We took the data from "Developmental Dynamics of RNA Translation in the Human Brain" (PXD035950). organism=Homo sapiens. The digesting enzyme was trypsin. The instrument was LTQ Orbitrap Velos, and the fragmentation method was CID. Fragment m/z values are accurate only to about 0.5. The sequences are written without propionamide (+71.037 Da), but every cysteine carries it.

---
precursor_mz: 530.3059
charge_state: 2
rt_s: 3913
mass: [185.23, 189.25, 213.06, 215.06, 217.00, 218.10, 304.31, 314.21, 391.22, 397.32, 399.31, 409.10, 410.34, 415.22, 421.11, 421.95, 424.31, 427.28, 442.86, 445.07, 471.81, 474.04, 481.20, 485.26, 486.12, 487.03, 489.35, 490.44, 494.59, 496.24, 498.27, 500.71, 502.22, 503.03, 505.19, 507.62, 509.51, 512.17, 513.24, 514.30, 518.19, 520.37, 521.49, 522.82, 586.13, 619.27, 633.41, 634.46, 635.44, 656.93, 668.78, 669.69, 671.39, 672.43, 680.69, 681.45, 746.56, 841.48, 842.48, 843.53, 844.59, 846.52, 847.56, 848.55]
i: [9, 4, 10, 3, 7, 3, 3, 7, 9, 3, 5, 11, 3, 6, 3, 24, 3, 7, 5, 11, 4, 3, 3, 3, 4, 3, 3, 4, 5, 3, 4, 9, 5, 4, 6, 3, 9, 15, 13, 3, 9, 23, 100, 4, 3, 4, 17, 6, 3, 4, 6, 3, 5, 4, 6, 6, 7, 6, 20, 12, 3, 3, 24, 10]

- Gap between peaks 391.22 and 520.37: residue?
  The difference is 129.15, which corresponds to glutamate (E), residue mass 129.04.

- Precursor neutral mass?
  1058.597 Da, the result of (m/z minus 1.00728) times 2.

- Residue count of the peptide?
  Number of residues: 9.

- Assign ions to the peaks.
  521.49,p-H2O++
847.56,y7+
520.37,y4+
633.41,y5+
848.55,y7+ isotope
213.06,b2+
391.22,y3+
185.23,a2+
746.56,y6+
427.28,b4+
314.21,b3+
634.46,y5+ isotope
502.22,y4-H2O+
304.31,y2+

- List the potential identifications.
  VLTLLESER
ID confidence: confident